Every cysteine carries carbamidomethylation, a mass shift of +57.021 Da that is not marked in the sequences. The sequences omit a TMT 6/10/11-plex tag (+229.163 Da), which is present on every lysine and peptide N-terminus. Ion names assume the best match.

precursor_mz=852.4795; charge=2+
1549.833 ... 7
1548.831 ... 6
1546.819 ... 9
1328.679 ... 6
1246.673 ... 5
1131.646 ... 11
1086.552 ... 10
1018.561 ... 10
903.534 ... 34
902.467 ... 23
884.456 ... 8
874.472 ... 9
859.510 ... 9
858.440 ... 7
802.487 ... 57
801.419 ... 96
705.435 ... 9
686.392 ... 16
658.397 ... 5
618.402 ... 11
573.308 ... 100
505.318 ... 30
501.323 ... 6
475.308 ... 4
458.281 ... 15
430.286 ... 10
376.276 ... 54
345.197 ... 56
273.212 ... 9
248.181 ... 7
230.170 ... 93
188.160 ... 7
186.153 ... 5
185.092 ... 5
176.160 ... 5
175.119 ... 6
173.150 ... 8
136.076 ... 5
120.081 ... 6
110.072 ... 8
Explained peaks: y1+ +K at 376.276, y2+ +E at 505.318, y3+ +I at 618.402, y4+ +S at 705.435, y5+ +P at 802.487, y6+ +T at 903.534, y7+ +D at 1018.561, y8+ +L at 1131.646, y9+ +D at 1246.673, b1+ +D at 345.197, b2+ +L at 458.281, b3+ +D at 573.308, b4+ +L at 686.392, b5+ +D at 801.419, b6+ +T at 902.467, b8+ +PS at 1086.552, b10+ +IE at 1328.679, b6-H2O+ at 884.456, a2+ at 430.286, a4+ at 658.397, a6+ at 874.472, internal PS at 185.092, intact tag at 230.170
Peptide: DLDLDTPSIEK
Probability correct: 0.99
Runners-up: -
Molecular formula: C69[13C]8H128N14[15N]2O26; Precursor error: +2.9 ppm; Backbone bonds with an ion: 10 of 10; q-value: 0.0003; From protein: Ryanodine receptor 2 (Ryr2, E9Q401); Neutral mass: 1702.944 Da

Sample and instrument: Organism: Mus musculus. Sample details: material: heart; mixed conditions: sexes and strains or genotypes in one TMT set; fraction: 3. Proteolysis was carried out with trypsin. Which instrument and fragmentation? Q Exactive HF and HCD.